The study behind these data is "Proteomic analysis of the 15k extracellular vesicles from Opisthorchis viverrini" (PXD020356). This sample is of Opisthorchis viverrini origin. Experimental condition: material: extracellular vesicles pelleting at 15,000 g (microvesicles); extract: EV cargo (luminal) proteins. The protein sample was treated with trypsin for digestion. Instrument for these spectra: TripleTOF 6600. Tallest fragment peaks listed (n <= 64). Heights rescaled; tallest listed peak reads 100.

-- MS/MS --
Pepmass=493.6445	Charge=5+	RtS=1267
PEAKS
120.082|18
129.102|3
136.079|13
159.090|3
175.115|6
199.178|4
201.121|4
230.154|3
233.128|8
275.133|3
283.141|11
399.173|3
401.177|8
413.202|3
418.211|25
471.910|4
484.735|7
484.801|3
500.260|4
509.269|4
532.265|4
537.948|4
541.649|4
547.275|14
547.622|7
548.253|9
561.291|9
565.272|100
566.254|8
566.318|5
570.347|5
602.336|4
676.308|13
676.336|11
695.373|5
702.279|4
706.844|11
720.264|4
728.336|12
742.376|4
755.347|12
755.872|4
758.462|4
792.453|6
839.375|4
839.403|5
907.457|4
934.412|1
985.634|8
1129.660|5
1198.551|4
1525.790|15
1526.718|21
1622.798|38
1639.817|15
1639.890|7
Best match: M[Oxidation]GHYNTKPKPELINPYFNER
Reliability: good, 90%
Also possible: none
PTMs: oxidation on M1; Calculated mass: 2463.2005 Da; Matched intensity: 56%; Bond coverage: 8 of 19; Neutral mass: 2463.186 Da; Residues the ladder does not order: M1-T6, K7-L12, N18-E19
What each peak is: 120.082 imm F | 175.115 y1 | 283.141 y4^2 | 401.177 y3-17 | 413.202 y6^2 | 418.211 y3 | 509.269 b13^3 | 547.275 b14^3 | 548.253 y4-17 | 565.272 y4 | 702.279 b6-18 | 706.844 b12^2 | 720.264 b6 | 728.336 y5 | 1525.790 b13 | 1622.798 b14-17 | 1639.817 b14